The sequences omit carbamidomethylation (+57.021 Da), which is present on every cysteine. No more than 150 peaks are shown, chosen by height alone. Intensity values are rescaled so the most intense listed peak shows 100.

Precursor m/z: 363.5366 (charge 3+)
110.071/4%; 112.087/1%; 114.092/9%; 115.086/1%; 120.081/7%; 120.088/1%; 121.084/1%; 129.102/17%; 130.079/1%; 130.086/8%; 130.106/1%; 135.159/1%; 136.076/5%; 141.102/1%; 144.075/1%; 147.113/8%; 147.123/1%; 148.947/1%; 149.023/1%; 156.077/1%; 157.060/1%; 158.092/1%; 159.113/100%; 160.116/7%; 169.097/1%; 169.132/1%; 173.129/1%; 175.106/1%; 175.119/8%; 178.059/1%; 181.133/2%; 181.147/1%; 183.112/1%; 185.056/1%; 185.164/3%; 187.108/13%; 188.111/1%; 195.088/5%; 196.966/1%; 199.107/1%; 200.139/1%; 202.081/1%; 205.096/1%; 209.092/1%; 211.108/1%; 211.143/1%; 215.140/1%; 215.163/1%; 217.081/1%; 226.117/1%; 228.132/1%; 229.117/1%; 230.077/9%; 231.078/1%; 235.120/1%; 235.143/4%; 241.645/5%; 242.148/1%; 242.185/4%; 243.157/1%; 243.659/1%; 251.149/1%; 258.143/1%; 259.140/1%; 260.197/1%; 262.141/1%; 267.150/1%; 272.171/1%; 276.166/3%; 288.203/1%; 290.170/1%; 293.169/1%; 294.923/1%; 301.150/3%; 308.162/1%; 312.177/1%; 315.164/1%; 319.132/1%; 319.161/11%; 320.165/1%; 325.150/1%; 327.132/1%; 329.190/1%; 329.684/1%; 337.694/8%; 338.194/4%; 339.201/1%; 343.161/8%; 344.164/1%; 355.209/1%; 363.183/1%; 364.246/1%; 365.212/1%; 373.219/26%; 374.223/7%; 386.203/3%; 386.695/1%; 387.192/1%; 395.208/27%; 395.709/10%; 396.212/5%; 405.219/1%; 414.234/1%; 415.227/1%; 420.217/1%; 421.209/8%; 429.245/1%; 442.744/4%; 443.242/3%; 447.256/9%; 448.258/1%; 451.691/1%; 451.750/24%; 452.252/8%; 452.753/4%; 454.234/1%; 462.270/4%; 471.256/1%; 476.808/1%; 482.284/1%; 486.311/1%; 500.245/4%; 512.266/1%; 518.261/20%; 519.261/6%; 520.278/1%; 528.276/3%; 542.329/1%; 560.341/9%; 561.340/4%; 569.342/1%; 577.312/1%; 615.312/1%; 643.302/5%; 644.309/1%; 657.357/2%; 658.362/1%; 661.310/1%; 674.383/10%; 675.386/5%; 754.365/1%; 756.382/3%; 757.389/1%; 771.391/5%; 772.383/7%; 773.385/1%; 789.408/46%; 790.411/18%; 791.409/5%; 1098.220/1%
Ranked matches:
- SVLN(+0.98)NLKGDK [0.99]
PTMs: deamidation on N4
Molecular formula: C46H81N13O17
Explained intensity: 67%
Backbone bonds with an ion: 8 of 9
Residues whose order the peaks leave open: S1-V2
Fragment matches:
147.113,y1
262.141,y2
319.161,y3
447.256,y4
560.341,y5
674.383,y6
337.694,y6(2+)
789.408,y7
395.208,y7(2+)
451.750,y8(2+)
187.108,b2
414.234,b8(2+)
129.102,y1-H2O
130.086,y1-NH3
301.150,y3-H2O
429.245,y4-H2O
542.329,y5-H2O
657.357,y6-NH3
772.383,y7-NH3
386.203,y7-H2O(2+)
386.695,y7-NH3(2+)
442.744,y8-H2O(2+)
169.097,b2-H2O
159.113,a2
200.139,internal NL-CO
202.081,internal N(+0.98)N-CO
228.132,internal NL
229.117,internal LN(+0.98)
230.077,internal N(+0.98)N
242.185,internal LK
343.161,internal LN(+0.98)N
471.256,internal N(+0.98)NLK
130.106,y1-H2O M+1
160.116,a2 M+1
188.111,b2 M+1
231.078,internal N(+0.98)N M+1
320.165,y3 M+1
338.194,y6(2+) M+1
344.164,internal LN(+0.98)N M+1
395.709,y7(2+) M+1
396.212,y7(2+) M+2
443.242,y8-H2O(2+) M+1
448.258,y4 M+1
452.252,y8(2+) M+1
452.753,y8(2+) M+2
561.340,y5 M+1
658.362,y6-NH3 M+1
675.386,y6 M+1
773.385,y7-NH3 M+1
790.411,y7 M+1
791.409,y7 M+2

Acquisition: The sample was sourced from Homo sapiens. Digestion of the proteins employed trypsin. Fragmented by HCD.